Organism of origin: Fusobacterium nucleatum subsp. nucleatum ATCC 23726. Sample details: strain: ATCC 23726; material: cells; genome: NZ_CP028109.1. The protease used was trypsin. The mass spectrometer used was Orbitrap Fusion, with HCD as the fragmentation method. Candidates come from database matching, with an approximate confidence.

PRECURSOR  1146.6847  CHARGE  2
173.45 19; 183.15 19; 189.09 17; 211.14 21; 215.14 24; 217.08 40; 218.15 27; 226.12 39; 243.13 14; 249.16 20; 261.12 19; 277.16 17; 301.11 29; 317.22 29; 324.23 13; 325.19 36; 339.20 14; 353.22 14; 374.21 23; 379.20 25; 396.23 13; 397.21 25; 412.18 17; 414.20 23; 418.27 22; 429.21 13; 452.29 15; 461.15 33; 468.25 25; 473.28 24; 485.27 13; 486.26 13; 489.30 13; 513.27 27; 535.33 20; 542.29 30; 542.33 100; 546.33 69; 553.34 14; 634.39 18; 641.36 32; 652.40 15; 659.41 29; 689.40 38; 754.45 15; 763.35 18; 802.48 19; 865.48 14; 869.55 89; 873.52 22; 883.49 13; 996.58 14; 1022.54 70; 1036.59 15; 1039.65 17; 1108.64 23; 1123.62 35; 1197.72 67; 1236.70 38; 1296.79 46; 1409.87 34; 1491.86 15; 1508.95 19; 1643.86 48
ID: EIKDGQIVIVGTGLPLIGATVAK
Match confidence: 0.99
Modified residues: none
Calculated mass: 2291.3464 Da
Precursor mass error: +3.7 ppm
Intensity explained: 43%
Bond coverage: 14 of 22
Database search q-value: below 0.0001
Order not fixed by the main ion series: E1-I2, K3-D4, G5-I7, G11-T12, G13-L14, P15-L16, A22-K23
Annotated peaks: a_2 (215.14), y_2 (218.15), b_2 (243.13), internal DGQ (301.11), y_3 (317.22), internal LPL (324.23), b_3-H2O (353.22), internal DGQI (414.20), y_4 (418.27), internal KDGQ (429.21), internal PLIGA (452.29), b_4-H2O (468.25), b_4 (486.26), y_5 (489.30), y_6 (546.33), internal PLIGAT (553.34), y_7 (659.41), b_8-H2O (865.48), y_9 (869.55), b_8 (883.49), b_9 (996.58), y_11 (1039.65), y_13 (1197.72), b_12-NH3 (1236.70), y_14 (1296.79), y_15 (1409.87), y_16 (1508.95)